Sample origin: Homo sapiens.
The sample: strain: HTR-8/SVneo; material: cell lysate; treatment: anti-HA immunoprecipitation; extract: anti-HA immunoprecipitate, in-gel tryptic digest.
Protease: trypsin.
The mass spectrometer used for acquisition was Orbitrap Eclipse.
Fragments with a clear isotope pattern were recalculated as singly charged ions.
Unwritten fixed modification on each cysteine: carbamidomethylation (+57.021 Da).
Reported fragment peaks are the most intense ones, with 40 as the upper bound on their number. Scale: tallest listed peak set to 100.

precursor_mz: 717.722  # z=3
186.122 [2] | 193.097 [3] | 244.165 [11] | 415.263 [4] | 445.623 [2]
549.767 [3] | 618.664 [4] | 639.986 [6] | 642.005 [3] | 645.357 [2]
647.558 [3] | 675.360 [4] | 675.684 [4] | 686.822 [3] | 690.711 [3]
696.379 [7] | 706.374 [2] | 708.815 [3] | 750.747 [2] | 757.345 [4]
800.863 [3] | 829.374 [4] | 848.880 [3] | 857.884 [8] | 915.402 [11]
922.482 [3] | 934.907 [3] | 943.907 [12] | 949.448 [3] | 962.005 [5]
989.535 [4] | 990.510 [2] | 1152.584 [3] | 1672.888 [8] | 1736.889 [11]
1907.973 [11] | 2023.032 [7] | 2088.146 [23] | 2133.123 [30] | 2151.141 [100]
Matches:
1. KTGKPM[Oxidation]INLYTDKDTGKPK (90%)
Elemental formula: C94H159N25O30S; Calculated mass: 2150.1405 Da; Explained intensity: 49%; Bond coverage: 6 of 18; Organism: Homo sapiens; Precursor neutral mass: 2150.144 Da; Order taken from the database: T2-K4, P5-L9, T11-K13, D14-K17, P18-K19
Explained peaks:
186.122 [2] [unknown] | 193.097 [3] [unknown] | 244.165 [11] [y2+] | 415.263 [4] [b4+] | 445.623 [2] [unknown]
549.767 [3] [unknown] | 618.664 [4] [unknown] | 639.986 [6] [unknown] | 642.005 [3] [unknown] | 645.357 [2] [y6+]
647.558 [3] [unknown] | 675.360 [4] [unknown] | 675.684 [4] [unknown] | 686.822 [3] [unknown] | 690.711 [3] [unknown]
696.379 [7] [unknown] | 706.374 [2] [unknown] | 708.815 [3] [unknown] | 750.747 [2] [unknown] | 757.345 [4] [unknown]
800.863 [3] [unknown] | 829.374 [4] [unknown] | 848.880 [3] [unknown] | 857.884 [8] [unknown] | 915.402 [11] [unknown]
922.482 [3] [unknown] | 934.907 [3] [unknown] | 943.907 [12] [unknown] | 949.448 [3] [unknown] | 962.005 [5] [unknown]
989.535 [4] [y9+] | 990.510 [2] [unknown] | 1152.584 [3] [y10+] | 1672.888 [8] [y15-CH4SO+] | 1736.889 [11] [y15+]
1907.973 [11] [b17+] | 2023.032 [7] [y18+] | 2088.146 [23] [unknown] | 2133.123 [30] [unknown] | 2151.141 [100] [p+]